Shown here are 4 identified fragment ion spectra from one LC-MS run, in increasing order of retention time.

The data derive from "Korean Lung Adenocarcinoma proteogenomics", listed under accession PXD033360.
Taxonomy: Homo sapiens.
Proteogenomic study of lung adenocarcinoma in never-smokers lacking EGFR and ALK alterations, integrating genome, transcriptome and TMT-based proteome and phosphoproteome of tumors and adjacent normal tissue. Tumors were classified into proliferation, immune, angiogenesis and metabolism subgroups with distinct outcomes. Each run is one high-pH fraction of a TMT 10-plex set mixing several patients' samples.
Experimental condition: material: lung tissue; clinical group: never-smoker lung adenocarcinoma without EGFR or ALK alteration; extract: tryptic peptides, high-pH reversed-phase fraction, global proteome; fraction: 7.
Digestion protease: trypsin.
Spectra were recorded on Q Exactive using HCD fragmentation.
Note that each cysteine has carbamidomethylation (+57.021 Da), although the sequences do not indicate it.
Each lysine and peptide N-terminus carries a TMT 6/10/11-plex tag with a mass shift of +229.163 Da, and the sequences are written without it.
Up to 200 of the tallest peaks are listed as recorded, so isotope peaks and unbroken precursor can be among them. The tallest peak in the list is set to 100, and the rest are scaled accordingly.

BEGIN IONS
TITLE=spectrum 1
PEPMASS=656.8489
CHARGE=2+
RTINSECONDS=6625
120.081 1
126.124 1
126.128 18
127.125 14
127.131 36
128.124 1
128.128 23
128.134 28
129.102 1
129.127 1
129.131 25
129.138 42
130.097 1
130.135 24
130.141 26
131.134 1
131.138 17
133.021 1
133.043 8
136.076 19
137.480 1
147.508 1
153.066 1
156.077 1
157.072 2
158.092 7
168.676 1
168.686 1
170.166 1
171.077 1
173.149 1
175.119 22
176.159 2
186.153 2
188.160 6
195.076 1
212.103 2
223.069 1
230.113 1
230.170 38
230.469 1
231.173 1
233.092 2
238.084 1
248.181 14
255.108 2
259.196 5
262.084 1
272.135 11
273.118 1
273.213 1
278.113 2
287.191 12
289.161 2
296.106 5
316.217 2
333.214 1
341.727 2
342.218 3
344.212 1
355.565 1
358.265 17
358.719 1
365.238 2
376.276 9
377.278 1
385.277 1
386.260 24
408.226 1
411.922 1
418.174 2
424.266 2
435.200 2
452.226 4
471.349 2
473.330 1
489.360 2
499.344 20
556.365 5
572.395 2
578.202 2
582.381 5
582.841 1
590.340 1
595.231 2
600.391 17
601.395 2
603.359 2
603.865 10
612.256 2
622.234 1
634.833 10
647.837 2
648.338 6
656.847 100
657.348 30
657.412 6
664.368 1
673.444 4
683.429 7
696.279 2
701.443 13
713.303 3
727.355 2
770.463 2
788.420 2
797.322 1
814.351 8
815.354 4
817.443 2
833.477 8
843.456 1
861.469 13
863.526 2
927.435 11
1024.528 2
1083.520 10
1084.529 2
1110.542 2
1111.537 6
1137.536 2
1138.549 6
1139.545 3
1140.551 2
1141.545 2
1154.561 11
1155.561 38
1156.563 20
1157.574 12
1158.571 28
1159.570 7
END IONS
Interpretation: GVLTTCYNR (high, 99%)
Modified residues: only the fixed ones; Protein: EARP and GARP complex-interacting protein 1 (EIPR1, Q53HC9); Position in protein: 78-86; Neutral mass: 1311.683 Da
Interpreted peaks:
* 126.124 = reporter ion
* 126.128 = reporter ion
* 127.125 = reporter ion
* 127.131 = reporter ion
* 128.124 = reporter ion
* 128.128 = reporter ion
* 128.134 = reporter ion
* 129.127 = reporter ion
* 129.131 = reporter ion
* 129.138 = reporter ion
* 130.135 = reporter ion
* 130.141 = reporter ion
* 131.134 = reporter ion
* 131.138 = reporter ion
* 133.043 = C(cam) immonium
* 136.076 = Y immonium
* 158.092 = y1-17
* 175.119 = y1
* 230.170 = tag ion
* 231.173 = tag ion M+1
* 259.196 = a1
* 262.084 = int(TC)
* 272.135 = y2-17
* 278.113 = int(YN)
* 287.191 = b1
* 289.161 = y2
* 358.265 = a2
* 386.260 = b2
* 435.200 = y3-17
* 452.226 = y3
* 471.349 = a3
* 499.344 = b3
* 572.395 = a4
* 582.381 = b4-18
* 595.231 = y4-17
* 600.391 = b4
* 601.395 = b4 M+1
* 612.256 = y4
* 647.837 = prec-18^2
* 648.338 = prec-17^2
* 656.847 = prec^2
* 657.348 = prec^2 M+1
* 673.444 = a5
* 683.429 = b5-18
* 696.279 = y5-17
* 701.443 = b5
* 713.303 = y5
* 797.322 = y6-17
* 814.351 = y6
* 815.354 = y6 M+1
* 833.477 = a6
* 843.456 = b6-18
* 861.469 = b6
* 927.435 = y7
* 1024.528 = b7

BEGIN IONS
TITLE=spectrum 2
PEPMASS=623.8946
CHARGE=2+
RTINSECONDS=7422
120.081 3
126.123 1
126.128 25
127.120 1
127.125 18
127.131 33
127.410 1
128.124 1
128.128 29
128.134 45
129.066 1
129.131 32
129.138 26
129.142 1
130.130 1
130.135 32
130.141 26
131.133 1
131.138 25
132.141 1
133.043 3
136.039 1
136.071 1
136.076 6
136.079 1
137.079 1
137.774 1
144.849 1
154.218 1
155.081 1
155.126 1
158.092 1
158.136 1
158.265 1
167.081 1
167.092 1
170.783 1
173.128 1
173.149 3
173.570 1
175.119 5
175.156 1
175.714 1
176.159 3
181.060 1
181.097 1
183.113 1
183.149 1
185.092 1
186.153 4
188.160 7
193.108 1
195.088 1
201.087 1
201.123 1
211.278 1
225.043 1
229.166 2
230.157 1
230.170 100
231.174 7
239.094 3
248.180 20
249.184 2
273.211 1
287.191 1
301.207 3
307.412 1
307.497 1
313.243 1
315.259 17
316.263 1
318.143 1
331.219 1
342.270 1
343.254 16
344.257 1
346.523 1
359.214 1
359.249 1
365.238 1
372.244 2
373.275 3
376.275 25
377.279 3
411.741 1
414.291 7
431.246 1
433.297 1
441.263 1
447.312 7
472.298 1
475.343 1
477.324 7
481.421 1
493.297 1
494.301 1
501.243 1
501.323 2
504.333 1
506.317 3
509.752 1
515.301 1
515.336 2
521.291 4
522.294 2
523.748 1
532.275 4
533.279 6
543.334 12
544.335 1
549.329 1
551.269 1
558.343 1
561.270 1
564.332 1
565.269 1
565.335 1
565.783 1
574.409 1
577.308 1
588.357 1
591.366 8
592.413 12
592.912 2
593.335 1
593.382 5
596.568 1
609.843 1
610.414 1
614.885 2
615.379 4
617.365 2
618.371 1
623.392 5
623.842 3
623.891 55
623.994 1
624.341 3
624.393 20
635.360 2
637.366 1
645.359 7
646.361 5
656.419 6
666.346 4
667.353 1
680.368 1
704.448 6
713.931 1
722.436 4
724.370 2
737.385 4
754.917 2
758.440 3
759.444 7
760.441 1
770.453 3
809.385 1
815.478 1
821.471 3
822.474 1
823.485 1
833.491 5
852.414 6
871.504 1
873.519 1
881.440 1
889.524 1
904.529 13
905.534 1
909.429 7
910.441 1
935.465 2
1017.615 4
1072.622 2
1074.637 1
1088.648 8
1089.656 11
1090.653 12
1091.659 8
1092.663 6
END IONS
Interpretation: IAELNTK (high, 99%)
Modified residues: only the fixed ones; Protein: Dystonin (DST, Q03001); Position in protein: 4505-4511; Neutral mass: 1245.775 Da
Interpreted peaks:
* 126.123 = reporter ion
* 126.128 = reporter ion
* 127.120 = reporter ion
* 127.125 = reporter ion
* 127.131 = reporter ion
* 128.124 = reporter ion
* 128.128 = reporter ion
* 128.134 = reporter ion
* 129.131 = reporter ion
* 129.138 = reporter ion
* 129.142 = reporter ion
* 130.130 = reporter ion
* 130.135 = reporter ion
* 130.141 = reporter ion
* 131.133 = reporter ion
* 131.138 = reporter ion
* 132.141 = reporter ion M+1
* 230.170 = tag ion
* 231.174 = tag ion M+1
* 315.259 = a1
* 316.263 = a1 M+1
* 343.254 = b1
* 344.257 = b1 M+1
* 359.249 = y1-17
* 376.275 = y1
* 377.279 = y1 M+1
* 414.291 = b2
* 477.324 = y2
* 515.336 = a3
* 543.334 = b3
* 544.335 = b3 M+1
* 591.366 = y3
* 614.885 = prec-18^2
* 615.379 = prec-17^2
* 623.891 = prec^2
* 624.393 = prec^2 M+1
* 656.419 = b4
* 704.448 = y4
* 770.453 = b5
* 815.478 = y5-18
* 833.491 = y5
* 871.504 = b6
* 904.529 = y6
* 905.534 = y6 M+1

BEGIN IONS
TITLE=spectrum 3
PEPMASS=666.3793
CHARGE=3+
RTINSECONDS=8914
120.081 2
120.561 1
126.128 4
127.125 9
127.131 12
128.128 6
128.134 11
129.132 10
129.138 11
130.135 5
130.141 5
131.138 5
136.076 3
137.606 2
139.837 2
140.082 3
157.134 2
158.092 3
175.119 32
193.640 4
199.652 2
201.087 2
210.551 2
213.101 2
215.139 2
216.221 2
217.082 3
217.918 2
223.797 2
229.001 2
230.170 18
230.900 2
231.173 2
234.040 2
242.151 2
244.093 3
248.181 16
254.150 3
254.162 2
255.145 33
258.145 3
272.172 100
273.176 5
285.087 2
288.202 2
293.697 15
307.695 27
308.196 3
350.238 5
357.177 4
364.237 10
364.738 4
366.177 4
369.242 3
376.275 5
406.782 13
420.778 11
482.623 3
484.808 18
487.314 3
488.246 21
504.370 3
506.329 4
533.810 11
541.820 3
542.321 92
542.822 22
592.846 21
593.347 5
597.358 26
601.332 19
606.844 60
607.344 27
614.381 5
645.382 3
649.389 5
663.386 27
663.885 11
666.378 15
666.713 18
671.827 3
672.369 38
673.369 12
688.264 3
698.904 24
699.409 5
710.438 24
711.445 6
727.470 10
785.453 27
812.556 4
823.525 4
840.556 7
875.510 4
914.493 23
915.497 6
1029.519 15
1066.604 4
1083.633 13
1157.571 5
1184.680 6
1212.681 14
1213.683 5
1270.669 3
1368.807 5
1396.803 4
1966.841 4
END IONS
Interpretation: RVELLQDELALSEPR (high, 99%)
Modified residues: only the fixed ones; Protein: Protein phosphatase 1 regulatory subunit 21 (PPP1R21, Q6ZMI0); Position in protein: 72-86; Neutral mass: 1996.116 Da
Interpreted peaks:
* 126.128 = reporter ion
* 127.125 = reporter ion
* 127.131 = reporter ion
* 128.128 = reporter ion
* 128.134 = reporter ion
* 129.132 = reporter ion
* 129.138 = reporter ion
* 130.135 = reporter ion
* 130.141 = reporter ion
* 131.138 = reporter ion
* 158.092 = y1-17
* 175.119 = y1
* 193.640 = b1^2
* 217.082 = int(SE)
* 230.170 = tag ion
* 231.173 = tag ion M+1
* 242.151 = int(LQ)
* 244.093 = int(QD)
* 254.162 = y2-18
* 255.145 = y2-17
* 272.172 = y2
* 273.176 = y2 M+1
* 307.695 = b3^2
* 308.196 = b3^2 M+1
* 357.177 = int(LQD)
* 364.237 = b4^2
* 364.738 = b4^2 M+1
* 420.778 = b5^2
* 484.808 = b6^2
* 488.246 = y4
* 533.810 = b7-17^2
* 542.321 = b7^2
* 542.822 = b7^2 M+1
* 597.358 = b3-17
* 601.332 = y5
* 606.844 = b8^2
* 607.344 = b8^2 M+1
* 614.381 = b3
* 663.386 = b9^2
* 663.885 = b9^2 M+1
* 666.378 = prec^3
* 666.713 = prec^3 M+1
* 672.369 = y6
* 673.369 = y6 M+1
* 698.904 = b10^2
* 699.409 = b10^2 M+1
* 710.438 = b4-17
* 711.445 = b4-17 M+1
* 727.470 = b4
* 785.453 = y7
* 812.556 = a5
* 823.525 = b5-17
* 840.556 = b5
* 914.493 = y8
* 915.497 = y8 M+1
* 1029.519 = y9
* 1066.604 = b7-17
* 1083.633 = b7
* 1157.571 = y10
* 1184.680 = a8
* 1212.681 = b8
* 1213.683 = b8 M+1
* 1270.669 = y11
* 1368.807 = a10
* 1396.803 = b10

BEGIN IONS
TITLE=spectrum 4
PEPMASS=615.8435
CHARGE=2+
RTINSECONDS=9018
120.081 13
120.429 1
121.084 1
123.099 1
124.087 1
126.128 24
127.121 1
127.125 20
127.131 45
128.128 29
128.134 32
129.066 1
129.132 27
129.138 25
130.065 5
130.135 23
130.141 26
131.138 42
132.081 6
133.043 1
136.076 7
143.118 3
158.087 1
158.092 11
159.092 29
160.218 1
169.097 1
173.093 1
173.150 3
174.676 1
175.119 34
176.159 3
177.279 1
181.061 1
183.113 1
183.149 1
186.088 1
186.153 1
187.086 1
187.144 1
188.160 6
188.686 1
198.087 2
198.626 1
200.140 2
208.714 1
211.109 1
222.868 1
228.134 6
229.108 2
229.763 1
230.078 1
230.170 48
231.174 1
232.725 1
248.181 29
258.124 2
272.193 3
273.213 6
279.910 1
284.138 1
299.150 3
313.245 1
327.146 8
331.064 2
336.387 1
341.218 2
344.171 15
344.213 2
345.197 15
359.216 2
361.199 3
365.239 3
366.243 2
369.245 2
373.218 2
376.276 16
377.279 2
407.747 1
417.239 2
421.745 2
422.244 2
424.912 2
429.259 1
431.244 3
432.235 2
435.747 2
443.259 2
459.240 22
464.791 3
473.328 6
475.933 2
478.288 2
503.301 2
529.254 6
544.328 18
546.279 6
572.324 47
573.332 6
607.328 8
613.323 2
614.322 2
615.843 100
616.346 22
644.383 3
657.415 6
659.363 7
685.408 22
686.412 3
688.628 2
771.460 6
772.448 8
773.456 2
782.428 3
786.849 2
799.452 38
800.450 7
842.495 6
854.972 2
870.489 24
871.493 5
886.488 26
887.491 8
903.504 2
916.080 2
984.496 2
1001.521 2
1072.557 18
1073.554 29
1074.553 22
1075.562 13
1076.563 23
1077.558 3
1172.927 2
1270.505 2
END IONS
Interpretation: DNLLNAWR (high, 99%)
Modified residues: only the fixed ones; Neutral mass: 1229.672 Da
Interpreted peaks:
* 126.128 = reporter ion
* 127.121 = reporter ion
* 127.125 = reporter ion
* 127.131 = reporter ion
* 128.128 = reporter ion
* 128.134 = reporter ion
* 129.132 = reporter ion
* 129.138 = reporter ion
* 130.135 = reporter ion
* 130.141 = reporter ion
* 131.138 = reporter ion
* 158.092 = y1-17
* 159.092 = W immonium
* 175.119 = y1
* 186.088 = int(NA)
* 200.140 = int(NL-28)
* 228.134 = int(NL)
* 230.170 = tag ion
* 231.174 = tag ion M+1
* 258.124 = int(AW)
* 341.218 = int(NLL)
* 344.171 = y2-17
* 345.197 = b1
* 361.199 = y2
* 431.244 = a2
* 432.235 = y3
* 459.240 = b2
* 529.254 = y4-17
* 544.328 = a3
* 546.279 = y4
* 572.324 = b3
* 573.332 = b3 M+1
* 607.328 = prec-17^2
* 615.843 = prec^2
* 616.346 = prec^2 M+1
* 657.415 = a4
* 659.363 = y5
* 685.408 = b4
* 686.412 = b4 M+1
* 771.460 = a5
* 772.448 = y6
* 773.456 = y6 M+1
* 782.428 = b5-17
* 799.452 = b5
* 800.450 = b5 M+1
* 842.495 = a6
* 870.489 = b6
* 871.493 = b6 M+1
* 886.488 = y7
* 887.491 = y7 M+1